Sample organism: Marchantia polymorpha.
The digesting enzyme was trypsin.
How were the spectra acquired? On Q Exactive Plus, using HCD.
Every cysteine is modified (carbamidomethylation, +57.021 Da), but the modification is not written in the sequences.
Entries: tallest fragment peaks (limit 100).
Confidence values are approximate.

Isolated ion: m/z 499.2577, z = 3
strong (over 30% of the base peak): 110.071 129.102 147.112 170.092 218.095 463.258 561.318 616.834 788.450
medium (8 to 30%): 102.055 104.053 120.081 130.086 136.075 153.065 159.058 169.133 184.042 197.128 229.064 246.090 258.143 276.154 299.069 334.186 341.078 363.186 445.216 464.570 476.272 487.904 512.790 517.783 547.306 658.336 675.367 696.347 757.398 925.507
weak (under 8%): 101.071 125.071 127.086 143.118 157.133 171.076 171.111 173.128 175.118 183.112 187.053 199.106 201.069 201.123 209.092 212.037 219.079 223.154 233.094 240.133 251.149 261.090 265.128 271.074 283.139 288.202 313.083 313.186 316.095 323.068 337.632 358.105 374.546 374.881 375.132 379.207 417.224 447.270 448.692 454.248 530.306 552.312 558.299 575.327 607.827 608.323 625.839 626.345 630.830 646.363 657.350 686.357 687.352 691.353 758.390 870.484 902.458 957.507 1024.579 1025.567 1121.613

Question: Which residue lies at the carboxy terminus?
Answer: K, that is, lysine.

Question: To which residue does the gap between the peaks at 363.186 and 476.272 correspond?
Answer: The difference is 113.086, which corresponds to leucine or isoleucine (L/I), residue mass 113.084.

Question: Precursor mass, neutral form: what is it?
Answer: M = (m/z − 1.00728) × 3 = 1494.751 Da.

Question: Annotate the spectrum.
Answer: imm(Q) = 101.071, imm(E) = 102.055, imm(M) = 104.053, imm(H) = 110.071, y1-H2O = 129.102, y1-NH3 = 130.086, y1 = 147.112, internal-PV-CO = 169.133, internal-LS-CO = 173.128, internal-LS-H2O = 183.112, internal-PV = 197.128, internal-LS = 201.123, a2 = 218.095, internal-HL-CO = 223.154, b2-NH3 = 229.064, internal-ME-CO = 233.094, b2 = 246.090, internal-HL = 251.149, y2-H2O = 258.143, internal-ME = 261.090, y2 = 276.154, internal-LQA = 313.186, internal-PVH = 334.186, b3-NH3 = 358.105, y3 = 363.186, y10(3+) = 374.546, y10(3+) isotope = 374.881, b3 = 375.132, internal-HLQ = 379.207, internal-PVHL = 447.270, y8-H2O(2+) = 454.248, y8(2+) = 463.258, y4 = 476.272, y9(2+) = 512.790, y5 = 547.306, y10-H2O(2+) = 552.312, y10(2+) = 561.318, internal-PVHLQ = 575.327, y11-H2O(2+) = 616.834, y11(2+) = 625.839, y11(2+) isotope = 626.345, internal-PVHLQA = 646.363, y6-H2O = 657.350, y6-NH3 = 658.336, y6 = 675.367, y12(2+) = 691.353, y7 = 788.450, y8 = 925.507, y9 = 1024.579

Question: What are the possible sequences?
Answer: NMEPVHLQALSEK (near certain)